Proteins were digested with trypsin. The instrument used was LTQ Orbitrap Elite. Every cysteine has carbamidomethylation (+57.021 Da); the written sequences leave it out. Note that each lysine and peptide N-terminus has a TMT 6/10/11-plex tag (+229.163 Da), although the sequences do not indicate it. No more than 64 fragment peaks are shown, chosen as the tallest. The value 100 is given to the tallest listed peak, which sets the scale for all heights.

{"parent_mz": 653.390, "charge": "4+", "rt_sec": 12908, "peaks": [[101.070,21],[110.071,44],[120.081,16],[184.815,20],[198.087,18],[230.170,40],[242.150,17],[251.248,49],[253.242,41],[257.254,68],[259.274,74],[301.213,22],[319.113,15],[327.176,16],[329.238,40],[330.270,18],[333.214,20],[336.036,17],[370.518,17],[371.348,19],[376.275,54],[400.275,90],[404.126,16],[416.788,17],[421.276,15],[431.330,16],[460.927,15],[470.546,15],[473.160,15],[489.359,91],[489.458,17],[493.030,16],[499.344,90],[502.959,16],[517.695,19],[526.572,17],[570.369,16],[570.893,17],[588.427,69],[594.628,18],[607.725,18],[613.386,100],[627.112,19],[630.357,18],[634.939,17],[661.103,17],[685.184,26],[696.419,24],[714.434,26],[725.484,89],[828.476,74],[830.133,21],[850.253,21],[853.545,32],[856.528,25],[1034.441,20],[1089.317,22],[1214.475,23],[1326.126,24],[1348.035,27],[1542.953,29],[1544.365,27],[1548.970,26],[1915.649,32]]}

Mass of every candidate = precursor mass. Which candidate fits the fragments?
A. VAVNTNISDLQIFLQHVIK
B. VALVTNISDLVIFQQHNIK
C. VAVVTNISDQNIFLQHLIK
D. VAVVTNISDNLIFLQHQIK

The peptide is VAVNTNISDLQIFLQHVIK (A). b and y ion matches: 11 for A, 4 for B, 5 for C and 5 for D.

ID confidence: near certain, 99%
Peak assignments: 101.070 (Q immonium) | 110.071 (H immonium) | 120.081 (F immonium) | 230.170 (tag ion) | 242.150 (internal-LQ) | 329.238 (b1) | 376.275 (y1) | 400.275 (b2) | 489.359 (y2) | 499.344 (b3) | 588.427 (y3) | 613.386 (b4) | 696.419 (b5-H2O) | 714.434 (b5) | 725.484 (y4) | 828.476 (b6) | 853.545 (y5)